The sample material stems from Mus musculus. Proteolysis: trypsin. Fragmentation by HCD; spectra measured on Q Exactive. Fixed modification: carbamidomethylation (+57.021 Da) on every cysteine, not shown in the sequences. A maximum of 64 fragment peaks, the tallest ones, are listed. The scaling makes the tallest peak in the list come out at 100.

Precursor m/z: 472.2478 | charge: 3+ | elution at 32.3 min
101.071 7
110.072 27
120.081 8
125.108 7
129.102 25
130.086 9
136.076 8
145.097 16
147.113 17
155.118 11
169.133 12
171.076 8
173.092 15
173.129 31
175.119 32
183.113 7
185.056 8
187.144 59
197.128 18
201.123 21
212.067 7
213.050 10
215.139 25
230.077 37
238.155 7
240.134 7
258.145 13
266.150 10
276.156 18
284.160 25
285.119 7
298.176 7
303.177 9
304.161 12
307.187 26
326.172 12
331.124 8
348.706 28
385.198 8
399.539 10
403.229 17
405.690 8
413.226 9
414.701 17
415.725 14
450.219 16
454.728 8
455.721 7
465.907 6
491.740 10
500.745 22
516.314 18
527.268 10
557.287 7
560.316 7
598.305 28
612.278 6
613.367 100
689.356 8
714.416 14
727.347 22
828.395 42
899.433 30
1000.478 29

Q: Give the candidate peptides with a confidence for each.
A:
1. LSTLTATEANHTR (99%)

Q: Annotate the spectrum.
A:
828.395	y7
175.119	y1
173.129	a2
899.433	y8
1000.478	y9
598.305	y5
110.072	Imm-H
284.160	b3-H2O
500.745	y9^2+
727.347	y6
201.123	b2
414.701	y7^2+
450.219	y8^2+
527.268	y4
491.740	y9-H2O^2+
413.226	y3
183.113	b2-H2O
557.287	y10^2+

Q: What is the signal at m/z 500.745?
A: The peak at m/z 500.745 is assigned to y9^2+, which represents the last 9 residues (TATEANHTR), charge 2+.

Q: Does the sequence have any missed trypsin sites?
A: No, none.

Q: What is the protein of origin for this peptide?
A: Nucleolar protein 14 (Nop14, Q8R3N1), residues 675 to 687.